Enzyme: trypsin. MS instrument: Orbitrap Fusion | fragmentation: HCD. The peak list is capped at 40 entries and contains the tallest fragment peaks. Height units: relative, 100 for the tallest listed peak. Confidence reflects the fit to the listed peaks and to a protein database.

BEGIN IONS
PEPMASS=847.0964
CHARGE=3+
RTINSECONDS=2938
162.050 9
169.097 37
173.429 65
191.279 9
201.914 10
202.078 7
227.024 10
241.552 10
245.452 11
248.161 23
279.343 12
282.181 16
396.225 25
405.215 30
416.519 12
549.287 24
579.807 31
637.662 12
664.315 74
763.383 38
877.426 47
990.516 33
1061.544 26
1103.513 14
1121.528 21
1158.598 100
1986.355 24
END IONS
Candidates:
#1 LYQMQESGALLFPAINVN[Deamidated]DSVTK [high, 90%]
PTMs: deamidation on N18; Molecular formula: C113H179N27O37S; Explained intensity: 74%; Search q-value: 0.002; Stretches of unproven order: L1-Q3, M4-Q5, E6-L10, L11-F12, V17-N18, D19-V21, T22-K23
Fragment ions: 169.097 (int PA), 248.161 (y2), 282.181 (int PAI), 396.225 (int PAIN), 405.215 (b3), 549.287 (y5), 579.807 (y11++), 664.315 (b5), 763.383 (y7), 877.426 (y8), 990.516 (y9), 1061.544 (y10), 1103.513 (b10-H2O), 1121.528 (b10), 1158.598 (y11)